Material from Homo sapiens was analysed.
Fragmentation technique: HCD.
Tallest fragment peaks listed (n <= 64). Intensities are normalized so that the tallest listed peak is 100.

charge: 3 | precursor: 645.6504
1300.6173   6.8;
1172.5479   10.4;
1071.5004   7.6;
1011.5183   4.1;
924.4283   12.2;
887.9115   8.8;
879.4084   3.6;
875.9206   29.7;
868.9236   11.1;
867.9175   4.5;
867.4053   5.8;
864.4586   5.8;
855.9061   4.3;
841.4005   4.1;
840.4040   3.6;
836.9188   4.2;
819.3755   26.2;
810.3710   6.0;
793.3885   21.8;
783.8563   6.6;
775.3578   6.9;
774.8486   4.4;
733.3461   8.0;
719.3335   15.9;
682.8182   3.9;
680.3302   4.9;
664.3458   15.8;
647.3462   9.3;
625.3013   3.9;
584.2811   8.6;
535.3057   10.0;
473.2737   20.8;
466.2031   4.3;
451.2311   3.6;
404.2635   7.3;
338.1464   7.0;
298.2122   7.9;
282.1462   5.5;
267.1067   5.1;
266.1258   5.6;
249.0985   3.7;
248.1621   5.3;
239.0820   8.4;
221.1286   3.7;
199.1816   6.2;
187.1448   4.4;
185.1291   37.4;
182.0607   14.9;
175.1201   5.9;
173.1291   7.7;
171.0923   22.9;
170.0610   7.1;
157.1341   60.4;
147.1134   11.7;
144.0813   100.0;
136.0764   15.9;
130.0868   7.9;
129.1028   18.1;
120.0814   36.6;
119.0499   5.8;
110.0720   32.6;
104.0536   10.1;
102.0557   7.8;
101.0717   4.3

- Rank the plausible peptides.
  * ALIAEHQTFMEEMTRK (prob. 90%)

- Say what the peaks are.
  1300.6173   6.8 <y10+>;
1172.5479   10.4 <y9+>;
1071.5004   7.6 <y8+>;
1011.5183   4.1 <b9+>;
924.4283   12.2 <y7+>;
887.9115   8.8 <?>;
879.4084   3.6 <?>;
875.9206   29.7 <y14++>;
868.9236   11.1 <?>;
867.9175   4.5 <?>;
867.4053   5.8 <y14-NH3++>;
864.4586   5.8 <b8+>;
855.9061   4.3 <?>;
841.4005   4.1 <?>;
840.4040   3.6 <?>;
836.9188   4.2 <?>;
819.3755   26.2 <y13++>;
810.3710   6.0 <y13-H2O++>;
793.3885   21.8 <y6+>;
783.8563   6.6 <y12++>;
775.3578   6.9 <?>;
774.8486   4.4 <y12-H2O++>;
733.3461   8.0 <?>;
719.3335   15.9 <y11++>;
682.8182   3.9 <?>;
680.3302   4.9 <?>;
664.3458   15.8 <y5+>;
647.3462   9.3 <?>;
625.3013   3.9 <?>;
584.2811   8.6 <y14+++>;
535.3057   10.0 <y4+>;
473.2737   20.8 <?>;
466.2031   4.3 <int AEHQ>;
451.2311   3.6 <int IAEH>;
404.2635   7.3 <y3+>;
338.1464   7.0 <int AEH>;
298.2122   7.9 <b3+>;
282.1462   5.5 <?>;
267.1067   5.1 <int EH>;
266.1258   5.6 <int HQ>;
249.0985   3.7 <int EH-H2O>;
248.1621   5.3 <?>;
239.0820   8.4 <?>;
221.1286   3.7 <?>;
199.1816   6.2 <?>;
187.1448   4.4 <?>;
185.1291   37.4 <b2+>;
182.0607   14.9 <?>;
175.1201   5.9 <?>;
173.1291   7.7 <?>;
171.0923   22.9 <?>;
170.0610   7.1 <?>;
157.1341   60.4 <a2+>;
147.1134   11.7 <y1+>;
144.0813   100.0 <?>;
136.0764   15.9 <?>;
130.0868   7.9 <y1-NH3+>;
129.1028   18.1 <y1-H2O+>;
120.0814   36.6 <imm F>;
119.0499   5.8 <?>;
110.0720   32.6 <imm H>;
104.0536   10.1 <imm M>;
102.0557   7.8 <imm E>;
101.0717   4.3 <imm Q>